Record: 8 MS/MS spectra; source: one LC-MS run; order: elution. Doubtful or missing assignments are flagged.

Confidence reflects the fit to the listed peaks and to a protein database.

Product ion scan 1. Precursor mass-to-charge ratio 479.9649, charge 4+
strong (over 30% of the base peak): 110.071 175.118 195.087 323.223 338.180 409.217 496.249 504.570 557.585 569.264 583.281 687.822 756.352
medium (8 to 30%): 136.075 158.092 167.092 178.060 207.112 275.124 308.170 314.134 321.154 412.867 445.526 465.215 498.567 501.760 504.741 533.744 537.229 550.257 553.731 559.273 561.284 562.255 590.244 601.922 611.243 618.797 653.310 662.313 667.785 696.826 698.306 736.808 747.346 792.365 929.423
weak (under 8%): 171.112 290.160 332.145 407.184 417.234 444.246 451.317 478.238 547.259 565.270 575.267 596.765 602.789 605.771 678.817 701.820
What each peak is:
  175.118 y1 +R
  338.180 y2 +Y
  409.217 y3 +A
  496.249 y4 +S
  583.281 y5 +S
  698.306 y6 +D
  407.184 b8^3+
  667.785 b9^2+ +D
  445.526 b9^3+
  158.092 y1-17
  321.154 y2-17
  478.238 y4-18
  565.270 y5-18
  561.284 b8-98^2+
  618.797 b9-98^2+
  662.313 b10-98^2+
  167.092 internal GH-28
  195.087 internal GH
  275.124 internal HH
  332.145 internal GHH
  110.071 immonium H
  136.075 immonium Y
Top hit: (tmtpro)-IGHHS(ph)TSDDSSAYR
Probability correct: 45%
Competing matches: (tmtpro)-IGHHSTS(ph)DDSSAYR - 25%; (tmtpro)-IGHHST(ph)SDDSSAYR - 15%

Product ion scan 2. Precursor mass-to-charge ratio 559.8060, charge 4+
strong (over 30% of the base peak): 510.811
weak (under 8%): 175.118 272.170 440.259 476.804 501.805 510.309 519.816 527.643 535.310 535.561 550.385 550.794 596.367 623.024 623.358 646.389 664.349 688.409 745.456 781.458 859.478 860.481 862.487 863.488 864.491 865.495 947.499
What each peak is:
  175.118 y1 +R
  272.170 y2 +P
  476.804 b3^2+ +(tmtpro)-TNK(tmtpro)
  596.367 b6^2+ +PAA
  688.409 b8^2+ +PS
  781.458 b10^2+ +VS
  440.259 y4-98
  664.349 y6-98
  947.499 y9-98
  535.310 p-98^4+
  535.561 p-98^4+ isotope
Top hit: (tmtpro)-TNK(tmtpro)PAAPSVSHVS(ph)PR
Probability correct: 95%
Modifications: a TMTpro tag on the N-terminus, a TMTpro tag on K3 and phosphorylation on S13 | Molecular formula: C82[13C]14H161N24[15N]4O30P | Calculated monoisotopic mass: 2235.2022 Da | Precursor error: -3.3 ppm | Explained intensity: 19% | Bonds covered: 6 of 14

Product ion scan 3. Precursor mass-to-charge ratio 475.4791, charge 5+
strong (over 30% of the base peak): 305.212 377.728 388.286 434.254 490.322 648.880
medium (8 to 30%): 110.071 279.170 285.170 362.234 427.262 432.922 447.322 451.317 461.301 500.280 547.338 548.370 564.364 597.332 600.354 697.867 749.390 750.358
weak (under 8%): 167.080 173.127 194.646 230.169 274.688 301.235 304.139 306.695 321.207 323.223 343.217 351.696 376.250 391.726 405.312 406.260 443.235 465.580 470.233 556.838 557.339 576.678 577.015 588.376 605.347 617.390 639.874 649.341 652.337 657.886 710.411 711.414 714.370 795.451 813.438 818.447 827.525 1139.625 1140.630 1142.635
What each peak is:
  451.317 y1 +K(tmtpro)
  548.370 y2 +P
  274.688 y2^2+
  649.341 y8^2+
  697.867 y9^2+ +P
  465.580 y9^3+
  434.254 b1 +(tmtpro)-E
  547.338 b2 +I
  490.322 b3^2+ +K(tmtpro)
  617.390 y3-98
  827.525 y5-98
  556.838 y7-98^2+
  600.354 y8-98^2+
  648.880 y9-98^2+
  406.260 a1
  470.233 internal PSER
  305.212 tag ion
  557.339 y7-98^2+ isotope
Top hit: (tmtpro)-EIK(tmtpro)PSERPLS(ph)PK(tmtpro)
Probability correct: 85%
Modifications: a TMTpro tag on the N-terminus, a TMTpro tag on K3, phosphorylation on S10 and a TMTpro tag on K12 | Molecular formula: C85[13C]21H181N20[15N]6O31P | Calculated monoisotopic mass: 2372.3650 Da | Precursor error: -2.5 ppm | Explained intensity: 52% | Bonds covered: 6 of 11

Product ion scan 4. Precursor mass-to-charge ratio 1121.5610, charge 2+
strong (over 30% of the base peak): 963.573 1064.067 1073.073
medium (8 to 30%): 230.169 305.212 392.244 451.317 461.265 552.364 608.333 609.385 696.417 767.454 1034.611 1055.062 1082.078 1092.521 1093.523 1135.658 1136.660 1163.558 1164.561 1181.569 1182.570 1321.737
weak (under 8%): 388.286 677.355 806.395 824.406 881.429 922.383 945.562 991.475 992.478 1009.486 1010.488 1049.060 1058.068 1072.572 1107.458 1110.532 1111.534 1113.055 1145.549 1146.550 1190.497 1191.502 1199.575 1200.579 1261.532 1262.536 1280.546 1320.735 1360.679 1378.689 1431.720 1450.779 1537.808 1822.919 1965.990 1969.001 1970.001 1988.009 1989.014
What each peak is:
  451.317 y1 +K(tmtpro)
  552.364 y2 +T
  609.385 y3 +G
  696.417 y4 +S
  767.454 y5 +A
  963.573 y7 +PV
  1034.611 y8 +A
  1135.658 y9 +T
  1320.735 y11 +GQ
  392.244 b1 +(tmtpro)-S
  922.383 b5
  1107.458 b7 +GQ
  945.562 y7-18
  461.265 b2-98
  608.333 b3-98
  824.406 b5-98
  881.429 b6-98
  1009.486 b7-98
  1110.532 b8-98
  1190.497 b8-18
  1181.569 b9-98
  1261.532 b9-18
  1072.572 p-98^2+
  1113.055 p-17^2+
  305.212 tag ion
  1111.534 b8-98 isotope
  1136.660 y9 isotope
  1182.570 b9-98 isotope
  1191.502 b8-18 isotope
  1262.536 b9-18 isotope
  1321.737 y11 isotope
Top hit: (tmtpro)-SS(ph)FSEGQTAPVASGTK(tmtpro)
Probability correct: 85%
Competing matches: (tmtpro)-SSFS(ph)EGQTAPVASGTK(tmtpro) - 10%
Modifications: a TMTpro tag on the N-terminus, phosphorylation on S2 and a TMTpro tag on K16 | Molecular formula: C81[13C]14H155N20[15N]4O35P | Calculated monoisotopic mass: 2241.1175 Da | Precursor error: -4.5 ppm | Explained intensity: 48% | Bonds covered: 10 of 15

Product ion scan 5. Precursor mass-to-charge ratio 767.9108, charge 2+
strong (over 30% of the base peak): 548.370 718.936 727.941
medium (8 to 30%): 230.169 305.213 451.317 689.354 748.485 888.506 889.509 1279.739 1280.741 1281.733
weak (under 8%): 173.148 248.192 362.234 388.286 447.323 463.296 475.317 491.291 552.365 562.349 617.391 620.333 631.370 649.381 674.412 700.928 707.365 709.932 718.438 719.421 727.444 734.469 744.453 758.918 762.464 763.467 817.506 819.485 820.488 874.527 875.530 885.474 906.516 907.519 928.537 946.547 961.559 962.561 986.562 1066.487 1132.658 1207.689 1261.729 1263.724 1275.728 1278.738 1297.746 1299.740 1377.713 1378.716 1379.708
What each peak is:
  451.317 y1 +K(tmtpro)
  748.485 y4 +PSL
  620.333 b3 +(tmtpro)-M(ox)PA
  817.506 y5-98
  689.354 b4-98
  1066.487 b7-18
  718.936 p-98^2+
  758.918 p-18^2+
  305.213 tag ion
Top hit: (tmtpro)-M(ox)PAS(ph)PSLK(tmtpro)
Probability correct: 25%
Competing matches: (tmtpro)-EWVT(ph)SPK(tmtpro) - 20%

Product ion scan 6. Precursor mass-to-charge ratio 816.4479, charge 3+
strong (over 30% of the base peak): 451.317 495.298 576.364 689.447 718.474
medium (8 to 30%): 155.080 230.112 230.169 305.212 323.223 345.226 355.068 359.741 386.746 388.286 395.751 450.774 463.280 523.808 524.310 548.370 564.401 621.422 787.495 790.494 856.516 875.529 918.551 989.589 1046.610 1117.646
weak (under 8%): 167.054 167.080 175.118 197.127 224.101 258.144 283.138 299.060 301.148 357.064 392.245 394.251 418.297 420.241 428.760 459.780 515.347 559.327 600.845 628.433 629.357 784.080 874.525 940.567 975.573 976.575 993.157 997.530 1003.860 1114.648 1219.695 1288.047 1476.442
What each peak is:
  451.317 y1 +K(tmtpro)
  564.401 y2 +I
  621.422 y3 +G
  718.474 y4 +P
  359.741 y4^2+
  392.245 b1 +(tmtpro)-S
  463.280 b2 +A
  576.364 b3 +I
  689.447 b4 +I
  790.494 b5 +T
  918.551 b6 +Q
  989.589 b7 +A
  1046.610 b8 +G
  1117.646 b9 +A
  787.495 y5-98
  394.251 y5-98^2+
  874.525 y6-98
  975.573 y7-98
  548.370 a3
  155.080 internal PG
  230.112 internal TQ
  258.144 internal TGV
  283.138 internal TQA-18
  301.148 internal TQA
  305.212 tag ion
  976.575 y7-98 isotope
Top hit: (tmtpro)-SAIITQAGATGVTSS(ph)PGIK(tmtpro)
Probability correct: 95%
Modifications: a TMTpro tag on the N-terminus, phosphorylation on S15 and a TMTpro tag on K19 | Molecular formula: C91[13C]14H182N23[15N]4O36P | Calculated monoisotopic mass: 2446.3330 Da | Precursor error: -4.5 ppm | Explained intensity: 59% | Bonds covered: 13 of 18

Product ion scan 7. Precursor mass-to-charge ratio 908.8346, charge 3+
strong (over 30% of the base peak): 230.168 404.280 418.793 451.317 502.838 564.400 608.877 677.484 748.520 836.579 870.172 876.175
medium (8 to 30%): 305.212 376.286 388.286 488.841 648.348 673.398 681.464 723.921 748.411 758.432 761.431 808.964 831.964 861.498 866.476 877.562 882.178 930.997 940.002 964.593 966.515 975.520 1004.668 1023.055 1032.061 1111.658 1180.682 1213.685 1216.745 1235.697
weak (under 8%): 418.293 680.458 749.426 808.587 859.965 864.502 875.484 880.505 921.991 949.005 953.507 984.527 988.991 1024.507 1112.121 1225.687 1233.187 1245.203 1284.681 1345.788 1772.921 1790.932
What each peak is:
  451.317 y1 +K(tmtpro)
  564.400 y2 +L
  677.484 y3 +L
  748.520 y4 +A
  877.562 y5 +E
  964.593 y6 +S
  1111.658 y7 +F
  404.280 b1 +(tmtpro)-V
  836.579 b2 +K(tmtpro)
  418.793 b2^2+
  1004.668 b4 +PA
  502.838 b4^2+
  1216.745 b6 +PD
  608.877 b6^2+
  1345.788 b7 +E
  673.398 b7^2+
  723.921 b8^2+ +T
  988.991 b12^2+
  1024.507 b13^2+ +A
  1180.682 y8-98
  1790.932 y14-98
  1112.121 y15-98^2+
  758.432 b9-98^2+
  831.964 b10-98^2+
  875.484 b11-98^2+
  940.002 b12-98^2+
  975.520 b13-98^2+
  1032.061 b14-98^2+
  376.286 a1
  808.587 a2
  876.175 p-98^3+
  305.212 tag ion
Top hit: (tmtpro)-VK(tmtpro)PAPDETS(ph)FSEALLK(tmtpro)
Probability correct: 98%
Modifications: a TMTpro tag on the N-terminus, a TMTpro tag on K2, phosphorylation on S9 and a TMTpro tag on K16 | Molecular formula: C102[13C]21H202N21[15N]6O38P | Calculated monoisotopic mass: 2723.4968 Da | Precursor error: -5.5 ppm | Explained intensity: 67% | Bonds covered: 13 of 15

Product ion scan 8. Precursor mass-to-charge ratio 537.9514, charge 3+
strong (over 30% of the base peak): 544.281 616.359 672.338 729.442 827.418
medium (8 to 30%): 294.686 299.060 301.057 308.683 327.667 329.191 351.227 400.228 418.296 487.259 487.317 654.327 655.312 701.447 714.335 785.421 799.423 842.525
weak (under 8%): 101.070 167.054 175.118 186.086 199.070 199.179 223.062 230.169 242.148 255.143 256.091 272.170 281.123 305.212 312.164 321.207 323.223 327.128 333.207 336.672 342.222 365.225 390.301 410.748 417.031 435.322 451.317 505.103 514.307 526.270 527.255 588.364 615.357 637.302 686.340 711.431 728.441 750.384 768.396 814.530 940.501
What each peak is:
  175.118 y1 +R
  272.170 y2 +P
  329.191 y3 +G
  400.228 y4 +A
  487.259 y5 +S
  544.281 y6 +G
  672.338 y7 +Q
  336.672 y7^2+
  785.421 y8 +L
  418.296 b1 +(tmtpro)-I
  714.335 b3 +S(ph)E
  827.418 b4 +L
  940.501 b5 +L
  255.143 y2-17
  312.164 y3-17
  526.270 y6-18
  527.255 y6-17
  654.327 y7-18
  655.312 y7-17
  327.667 y7-18^2+
  768.396 y8-17
  487.317 b2-98
  616.359 b3-98
  729.442 b4-98
  842.525 b5-98
  390.301 a1
  686.340 a3
  799.423 a4
  186.086 internal QG
  242.148 internal LQ
  101.070 immonium Q
  305.212 tag ion
Top hit: (tmtpro)-IS(ph)ELLQGSAGPR
Probability correct: 99%
Modifications: a TMTpro tag on the N-terminus and phosphorylation on S2 | Molecular formula: C60[13C]7H116N17[15N]2O24P | Calculated monoisotopic mass: 1610.8354 Da | Precursor error: -1.9 ppm | Explained intensity: 83% | Bonds covered: 10 of 11

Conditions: Digestion protease: trypsin. The method of fragmentation was HCD.